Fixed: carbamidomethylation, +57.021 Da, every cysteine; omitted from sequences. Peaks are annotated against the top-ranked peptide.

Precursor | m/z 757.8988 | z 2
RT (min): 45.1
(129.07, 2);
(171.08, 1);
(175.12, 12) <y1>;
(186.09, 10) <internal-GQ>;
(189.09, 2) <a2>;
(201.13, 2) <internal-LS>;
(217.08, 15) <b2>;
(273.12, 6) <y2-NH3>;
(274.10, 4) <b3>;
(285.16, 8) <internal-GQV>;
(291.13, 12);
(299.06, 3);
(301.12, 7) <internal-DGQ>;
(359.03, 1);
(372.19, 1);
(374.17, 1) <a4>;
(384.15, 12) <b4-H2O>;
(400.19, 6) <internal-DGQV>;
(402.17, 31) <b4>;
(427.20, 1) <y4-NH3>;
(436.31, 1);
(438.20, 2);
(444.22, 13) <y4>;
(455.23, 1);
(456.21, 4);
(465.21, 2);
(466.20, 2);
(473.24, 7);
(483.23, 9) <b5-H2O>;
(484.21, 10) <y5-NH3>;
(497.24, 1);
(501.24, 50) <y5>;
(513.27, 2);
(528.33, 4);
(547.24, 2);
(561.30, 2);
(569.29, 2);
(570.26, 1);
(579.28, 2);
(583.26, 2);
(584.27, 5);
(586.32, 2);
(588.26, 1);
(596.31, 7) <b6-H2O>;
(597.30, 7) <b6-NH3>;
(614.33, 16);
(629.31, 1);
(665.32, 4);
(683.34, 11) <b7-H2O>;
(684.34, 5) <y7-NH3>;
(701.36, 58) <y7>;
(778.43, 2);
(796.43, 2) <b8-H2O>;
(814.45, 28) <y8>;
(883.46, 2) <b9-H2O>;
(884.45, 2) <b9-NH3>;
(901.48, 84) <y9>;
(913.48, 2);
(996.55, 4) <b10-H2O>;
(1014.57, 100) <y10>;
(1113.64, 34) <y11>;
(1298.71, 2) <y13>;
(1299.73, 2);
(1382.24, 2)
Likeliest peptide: TDGQVLSISLGPGDR
Probability correct: 99%
PTMs: none
Chemical formula: C63H107N19O24
Calculated monoisotopic mass: 1513.7736 Da
Mass error: +6.2 ppm
Protein match: SLAM family member 8 (SLAMF8, Q9P0V8)
Order not fixed by the main ion series: T1-D2, S9-L10, P12-D14

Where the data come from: Sample from Homo sapiens. Fragment ions were generated by HCD.